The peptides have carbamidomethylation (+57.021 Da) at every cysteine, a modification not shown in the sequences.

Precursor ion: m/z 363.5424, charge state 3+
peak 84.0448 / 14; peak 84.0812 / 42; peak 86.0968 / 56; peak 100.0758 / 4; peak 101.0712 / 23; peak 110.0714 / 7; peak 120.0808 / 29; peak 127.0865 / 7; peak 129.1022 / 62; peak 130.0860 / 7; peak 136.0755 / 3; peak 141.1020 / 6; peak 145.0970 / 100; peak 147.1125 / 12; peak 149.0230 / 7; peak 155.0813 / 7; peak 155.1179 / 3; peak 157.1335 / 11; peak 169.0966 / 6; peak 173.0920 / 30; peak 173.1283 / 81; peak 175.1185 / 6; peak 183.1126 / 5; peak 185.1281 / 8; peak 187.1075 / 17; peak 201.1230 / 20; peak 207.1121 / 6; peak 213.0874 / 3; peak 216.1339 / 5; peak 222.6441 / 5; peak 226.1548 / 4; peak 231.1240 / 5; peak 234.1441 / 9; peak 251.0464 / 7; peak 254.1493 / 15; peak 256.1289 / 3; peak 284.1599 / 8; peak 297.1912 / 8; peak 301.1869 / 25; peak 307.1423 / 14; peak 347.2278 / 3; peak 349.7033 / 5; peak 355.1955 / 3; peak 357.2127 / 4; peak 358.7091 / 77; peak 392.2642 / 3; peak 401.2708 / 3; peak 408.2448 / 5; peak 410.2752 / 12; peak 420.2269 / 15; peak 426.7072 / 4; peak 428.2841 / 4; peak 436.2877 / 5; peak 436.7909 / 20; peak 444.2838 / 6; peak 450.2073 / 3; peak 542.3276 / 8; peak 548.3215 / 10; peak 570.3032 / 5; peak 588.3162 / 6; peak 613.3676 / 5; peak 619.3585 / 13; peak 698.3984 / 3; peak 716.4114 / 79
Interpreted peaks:
84.0812  Imm-K-NH3
86.0968  Imm-L/I
129.1022  y1-H2O+
130.0860  y1-NH3+
141.1020  internal PA-CO
145.0970  a2+
147.1125  y1+
155.0813  b2-H2O+
169.0966  internal PA
173.0920  b2+
173.1283  internal TV-CO
183.1126  internal TV-H2O
201.1230  internal TV
256.1289  b3-H2O+
297.1912  internal PAK
307.1423  y2+
355.1955  b4-H2O+
358.7091  y6++
408.2448  y7++
410.2752  internal PAKL
420.2269  y3+
548.3215  y4+
570.3032  internal PAKLC
619.3585  y5+
716.4114  y6+
Putative peptide: TATVPAKLCK
Confidence: 0.99
Alternatives: none
Modifications: only the fixed ones; Share of listed intensity explained: 68%; Measured neutral mass: 1087.605 Da; Order not shown by the fragments: T1-A2

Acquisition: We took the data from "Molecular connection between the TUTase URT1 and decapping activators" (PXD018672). Species: Arabidopsis thaliana. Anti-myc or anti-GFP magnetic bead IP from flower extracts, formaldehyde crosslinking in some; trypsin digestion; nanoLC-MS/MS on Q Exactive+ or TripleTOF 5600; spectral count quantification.